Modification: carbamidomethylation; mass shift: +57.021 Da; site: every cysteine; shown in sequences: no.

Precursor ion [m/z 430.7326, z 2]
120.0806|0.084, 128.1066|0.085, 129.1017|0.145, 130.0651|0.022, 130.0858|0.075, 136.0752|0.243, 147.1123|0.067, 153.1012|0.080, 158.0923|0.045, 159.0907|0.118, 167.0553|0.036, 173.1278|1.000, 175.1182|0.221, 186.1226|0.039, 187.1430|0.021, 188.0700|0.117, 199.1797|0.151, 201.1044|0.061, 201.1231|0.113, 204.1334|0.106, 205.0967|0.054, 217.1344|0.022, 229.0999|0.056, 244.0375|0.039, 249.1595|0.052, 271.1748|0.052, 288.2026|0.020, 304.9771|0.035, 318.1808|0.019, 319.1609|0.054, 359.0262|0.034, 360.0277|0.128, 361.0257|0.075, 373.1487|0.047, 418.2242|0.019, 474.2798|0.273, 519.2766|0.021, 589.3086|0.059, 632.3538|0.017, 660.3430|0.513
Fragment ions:
- 175.1182: y1 +R
- 288.2026: y2 +L
- 474.2798: y3 +W
- 589.3086: y4 +D
- 660.3430: y5 +A
- 201.1231: b2 +SI
- 158.0923: y1-NH3
- 271.1748: y2-NH3
- 173.1278: a2
- 373.1487: internal ADW
- 159.0907: imm(W)
Hits:
1. SIADWLR [0.99]
Monoisotopic mass: 859.4552 Da
Precursor mass error: -5.3 ppm
Explained intensity: 56%
Bonds covered: 5 of 6
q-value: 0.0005

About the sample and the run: The sample comes from Mus musculus. Sample conditions: material: male germ cells; fraction: fraction 4. Peptides were produced with trypsin as the protease. Peptides were fragmented with HCD and the spectra were recorded on Q Exactive HF.